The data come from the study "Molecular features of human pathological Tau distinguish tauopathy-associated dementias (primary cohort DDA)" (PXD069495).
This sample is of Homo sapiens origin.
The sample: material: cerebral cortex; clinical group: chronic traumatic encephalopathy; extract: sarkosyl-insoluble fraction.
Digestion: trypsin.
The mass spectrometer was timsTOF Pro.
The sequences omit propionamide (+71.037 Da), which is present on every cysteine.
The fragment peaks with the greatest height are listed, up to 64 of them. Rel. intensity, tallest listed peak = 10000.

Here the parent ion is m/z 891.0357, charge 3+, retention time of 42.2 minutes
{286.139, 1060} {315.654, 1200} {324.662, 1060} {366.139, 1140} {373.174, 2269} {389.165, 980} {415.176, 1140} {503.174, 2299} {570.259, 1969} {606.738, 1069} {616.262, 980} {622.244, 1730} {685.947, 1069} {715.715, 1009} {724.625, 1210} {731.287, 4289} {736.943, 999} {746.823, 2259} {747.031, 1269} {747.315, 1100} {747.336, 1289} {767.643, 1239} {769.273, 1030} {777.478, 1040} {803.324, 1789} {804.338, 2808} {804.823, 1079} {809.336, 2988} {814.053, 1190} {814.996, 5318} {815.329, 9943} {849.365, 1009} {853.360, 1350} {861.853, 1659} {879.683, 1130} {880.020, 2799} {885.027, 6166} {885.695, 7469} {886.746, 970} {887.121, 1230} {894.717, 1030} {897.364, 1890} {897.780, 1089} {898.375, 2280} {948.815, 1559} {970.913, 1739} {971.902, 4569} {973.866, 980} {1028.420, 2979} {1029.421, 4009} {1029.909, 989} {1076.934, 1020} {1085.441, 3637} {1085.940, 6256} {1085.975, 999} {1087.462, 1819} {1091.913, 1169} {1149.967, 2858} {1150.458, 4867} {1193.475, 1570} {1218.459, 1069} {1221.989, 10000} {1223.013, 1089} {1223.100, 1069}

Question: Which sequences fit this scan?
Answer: DIGSENDFADDEHSTFEDNDSRR
Confidence in the match: very strong
Also possible: nothing close

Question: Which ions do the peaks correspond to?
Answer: 286.139 [b3]; 315.654 [y5-NH3 2+]; 373.174 [b4]; 570.259 [y9 2+]; 616.262 [b6]; 731.287 [b7]; 746.823 [y12 2+]; 804.338 [y13 2+]; 814.996 [y21 3+]; 815.329 [y21 3+ 13C]; 861.853 [y14 2+]; 885.027 [parent-H2O 3+]; 897.364 [y15 2+]; 970.913 [y16 2+]; 1028.420 [y17 2+]; 1076.934 [y18-NH3 2+]; 1085.441 [y18 2+]; 1085.940 [y18 2+ 13C]; 1149.967 [y19 2+]; 1193.475 [y20 2+]; 1221.989 [y21 2+]